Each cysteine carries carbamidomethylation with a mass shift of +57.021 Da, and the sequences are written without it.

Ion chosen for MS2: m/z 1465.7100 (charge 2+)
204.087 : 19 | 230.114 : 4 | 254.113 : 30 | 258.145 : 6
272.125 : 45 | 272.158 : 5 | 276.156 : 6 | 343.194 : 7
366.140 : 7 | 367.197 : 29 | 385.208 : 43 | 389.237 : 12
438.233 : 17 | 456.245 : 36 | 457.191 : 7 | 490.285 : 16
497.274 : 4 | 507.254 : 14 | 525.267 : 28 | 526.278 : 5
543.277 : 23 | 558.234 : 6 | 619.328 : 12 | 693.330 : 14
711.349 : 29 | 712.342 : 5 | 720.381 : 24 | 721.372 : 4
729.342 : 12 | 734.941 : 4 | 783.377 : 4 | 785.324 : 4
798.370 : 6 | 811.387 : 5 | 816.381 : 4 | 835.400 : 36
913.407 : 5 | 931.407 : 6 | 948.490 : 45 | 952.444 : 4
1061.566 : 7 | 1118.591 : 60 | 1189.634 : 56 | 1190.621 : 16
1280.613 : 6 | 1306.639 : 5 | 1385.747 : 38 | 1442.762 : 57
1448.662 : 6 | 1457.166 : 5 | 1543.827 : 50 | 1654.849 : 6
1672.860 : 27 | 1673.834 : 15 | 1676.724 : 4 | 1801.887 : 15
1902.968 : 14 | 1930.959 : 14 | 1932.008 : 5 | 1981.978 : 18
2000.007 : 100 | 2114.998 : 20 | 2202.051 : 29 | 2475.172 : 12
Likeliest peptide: [+42.0106]-TQLASWSDPTEETGPVAGILDTETLEK [99%]
Modified residues: acetylation on the N-terminus | Source protein: Plectin (PLEC, Q15149) | Organism: Homo sapiens
Labelled peaks:
276.156: y2
389.237: y3
490.285: y4
619.328: y5
720.381: y6
835.400: y7
948.490: y8
1061.566: y9
1118.591: y10
1189.634: y11
1385.747: y13
1442.762: y14
1543.827: y15
1672.860: y16
1801.887: y17
1902.968: y18
2000.007: y19
2114.998: y20
2202.051: y21
2475.172: y23
272.125: b2
385.208: b3
456.245: b4
543.277: b5
816.381: b7
931.407: b8
258.145: y2-H2O
1654.849: y16-H2O
1981.978: y19-H2O
254.113: b2-H2O
367.197: b3-H2O
438.233: b4-H2O
525.267: b5-H2O
711.349: b6-H2O
712.342: b6-NH3
798.370: b7-H2O
913.407: b8-H2O
272.158: int. LAS
457.191: int. PTEE

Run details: The sample was sourced from Homo sapiens. Sample conditions: strain: OVISE; material: cultured cells; genotype: ARID1A mutant with tet-inducible wild-type ARID1A; treatment: doxycycline (ARID1A induction); dose: 1 µg/ml; time: 96 h; medium: RPMI 1640 with 10% fetal calf serum. The protein sample was treated with trypsin for digestion. Peptides were fragmented with HCD.